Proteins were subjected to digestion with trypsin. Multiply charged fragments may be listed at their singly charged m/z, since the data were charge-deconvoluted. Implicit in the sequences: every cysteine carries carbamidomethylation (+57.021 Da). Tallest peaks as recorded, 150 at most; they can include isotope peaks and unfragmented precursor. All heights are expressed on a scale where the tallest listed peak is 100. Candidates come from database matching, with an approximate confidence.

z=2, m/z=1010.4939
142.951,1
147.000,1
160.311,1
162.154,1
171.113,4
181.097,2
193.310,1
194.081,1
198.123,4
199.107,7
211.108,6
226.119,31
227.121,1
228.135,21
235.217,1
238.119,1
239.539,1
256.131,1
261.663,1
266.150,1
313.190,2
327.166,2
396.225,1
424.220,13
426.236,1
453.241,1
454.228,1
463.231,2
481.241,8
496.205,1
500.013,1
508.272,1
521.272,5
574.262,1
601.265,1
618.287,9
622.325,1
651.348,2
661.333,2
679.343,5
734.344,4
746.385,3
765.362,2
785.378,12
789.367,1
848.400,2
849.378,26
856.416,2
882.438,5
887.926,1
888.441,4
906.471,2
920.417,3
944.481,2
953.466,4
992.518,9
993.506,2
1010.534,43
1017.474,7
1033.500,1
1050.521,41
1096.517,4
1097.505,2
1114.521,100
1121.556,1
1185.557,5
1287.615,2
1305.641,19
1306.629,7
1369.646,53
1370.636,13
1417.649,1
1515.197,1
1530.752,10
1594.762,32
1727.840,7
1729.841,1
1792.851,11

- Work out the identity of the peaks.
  [(496.21, "y4"), (849.38, "y7 +PQQ"), (920.42, "y8 +A"), (1017.47, "y9 +P"), (1114.52, "y10 +P"), (1185.56, "y11 +A"), (1369.65, "y13 +PS"), (1594.76, "y15 +PQ"), (848.40, "y16^2 +T"), (1792.85, "y17 +P"), (228.14, "b2 +VQ"), (426.24, "b4 +PT"), (651.35, "b6 +PQ"), (906.47, "b9 +PSA"), (785.38, "y7-CH4SO"), (856.42, "y8-CH4SO"), (953.47, "y9-CH4SO"), (1050.52, "y10-CH4SO"), (1096.52, "y10-H2O"), (1097.51, "y10-NH3"), (1121.56, "y11-CH4SO"), (1305.64, "y13-CH4SO"), (1530.75, "y15-CH4SO"), (789.37, "y15-NH3^2"), (887.93, "y17-H2O^2"), (211.11, "b2-NH3"), (171.11, "int PT-CO"), (181.10, "int PT-H2O"), (198.12, "int QP-CO"), (199.11, "int PT"), (226.12, "int QP"), (238.12, "int PSA-H2O"), (256.13, "int PSA"), (266.15, "int APP"), (327.17, "int QPT"), (424.22, "int QPTP"), (481.24, "int PQPSA"), (521.27, "int PTPQP"), (227.12, "int QP 13C")]

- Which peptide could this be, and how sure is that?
  * VQPTPQPSAPPAPQQDM[Oxidation]SK, probability 99%

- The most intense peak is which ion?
  For m/z 1114.521, the assignment is y10: the last 10 residues (PPAPQQDMSK), charge 1+.

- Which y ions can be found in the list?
  y4, y7, y8, y9, y10, y11, y13, y15, y16 and y17.

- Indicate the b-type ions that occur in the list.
  b2, b4, b6 and b9.